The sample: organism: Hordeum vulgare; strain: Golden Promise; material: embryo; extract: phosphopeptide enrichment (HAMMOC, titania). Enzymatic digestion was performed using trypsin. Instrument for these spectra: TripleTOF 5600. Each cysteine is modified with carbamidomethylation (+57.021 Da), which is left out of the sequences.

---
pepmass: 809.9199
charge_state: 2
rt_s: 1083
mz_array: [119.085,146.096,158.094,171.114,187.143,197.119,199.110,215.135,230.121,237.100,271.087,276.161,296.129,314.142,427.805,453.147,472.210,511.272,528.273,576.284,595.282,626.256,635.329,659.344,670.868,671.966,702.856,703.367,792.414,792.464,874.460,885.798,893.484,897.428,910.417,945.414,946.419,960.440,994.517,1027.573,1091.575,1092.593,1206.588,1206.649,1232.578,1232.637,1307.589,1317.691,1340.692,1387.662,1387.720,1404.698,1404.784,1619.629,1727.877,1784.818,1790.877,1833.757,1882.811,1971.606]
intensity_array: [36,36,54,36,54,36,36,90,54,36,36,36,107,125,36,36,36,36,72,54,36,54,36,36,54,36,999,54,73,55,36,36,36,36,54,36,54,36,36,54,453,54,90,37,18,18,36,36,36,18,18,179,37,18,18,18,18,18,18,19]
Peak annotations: y7 (792.414); y8 +T (893.484); y9 +T (994.517); y10 +P (1091.575); y11 +D (1206.588); y13 +PT (1404.698); y13++ (702.856); b2 +TL (215.135); b5 +PTD (528.273); y10-CH4SO (1027.573); y11-NH3++ (595.282); y13-CH4SO (1340.692); y13-NH3 (1387.662); a2 (187.143); int VA (171.114)
Best candidate: TLPTDPTTTNM[Oxidation]LVAK
Probability correct: 90%
Modified residues: oxidation on M11
Formula: C69H119N17O25S
Monoisotopic mass: 1617.8284 Da
Matched intensity: 56%
Cleavages seen: 6 of 14
Measured neutral mass: 1617.825 Da